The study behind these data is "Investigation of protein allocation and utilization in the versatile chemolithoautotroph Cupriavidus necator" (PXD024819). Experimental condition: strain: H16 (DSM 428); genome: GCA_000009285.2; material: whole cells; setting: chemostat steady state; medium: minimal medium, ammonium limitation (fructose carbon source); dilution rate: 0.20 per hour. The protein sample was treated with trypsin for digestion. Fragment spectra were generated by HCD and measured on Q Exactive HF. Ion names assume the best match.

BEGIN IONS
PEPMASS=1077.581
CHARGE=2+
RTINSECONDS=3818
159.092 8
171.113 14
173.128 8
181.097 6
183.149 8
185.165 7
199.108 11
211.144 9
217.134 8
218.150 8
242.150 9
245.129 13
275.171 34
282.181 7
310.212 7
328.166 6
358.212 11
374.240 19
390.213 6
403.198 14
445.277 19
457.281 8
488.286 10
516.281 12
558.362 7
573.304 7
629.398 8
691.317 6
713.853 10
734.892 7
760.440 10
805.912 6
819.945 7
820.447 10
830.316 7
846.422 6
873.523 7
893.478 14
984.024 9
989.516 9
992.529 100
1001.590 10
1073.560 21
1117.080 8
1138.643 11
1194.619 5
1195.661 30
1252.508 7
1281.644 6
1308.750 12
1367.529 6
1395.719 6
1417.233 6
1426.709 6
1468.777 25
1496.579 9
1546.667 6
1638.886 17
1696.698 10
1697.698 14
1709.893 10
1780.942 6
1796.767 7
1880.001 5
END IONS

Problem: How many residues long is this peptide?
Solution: The peptide has 21 residues.

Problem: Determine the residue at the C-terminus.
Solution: It is lysine (K).

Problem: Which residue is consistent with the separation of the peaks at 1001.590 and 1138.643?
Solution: The spacing comes out at 137.053. That corresponds to histidine (H), residue mass 137.059.

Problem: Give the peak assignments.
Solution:
- y2 +AK, 218.15
- y3 +G, 275.17
- y4 +V, 374.24
- y5 +A, 445.28
- y6 +L, 558.36
- y7 +A, 629.40
- y8 +M, 760.44
- y9 +I, 873.52
- y10 +Q, 1001.59
- y11 +H, 1138.64
- y12 +G, 1195.66
- y13 +L, 1308.75
- y14 +C(+57.02), 1468.78
- y14++, 734.89
- y16 +GI, 1638.89
- y16++, 819.95
- y17++ +F, 893.48
- y19++ +PT, 992.53
- b2 +GI, 171.11
- b5 +PTF, 516.28
- b6 +G, 573.30
- b8 +IC(+57.02), 846.42
- b12, 1281.64
- b16, 1709.89
- b18 +AV, 1880.00
- y19-NH3++, 984.02
- a5, 488.29
- internal PT-H2O, 181.10
- internal IP-CO, 183.15
- internal PT, 199.11
- internal IP, 211.14
- internal QI, 242.15
- internal PTFG, 403.20
- y16++ isotope, 820.45

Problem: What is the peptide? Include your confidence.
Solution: GIPTFGIC(+57.02)LGHQIMALAVGAK
Match confidence: 99%
Looks chimeric with: FPIVSIEDGMAEGDWDGWK, 2+, precursor 1076.49. Ions: b2 245.13, b3 358.21, y3 390.21, b4 457.28, y5 691.32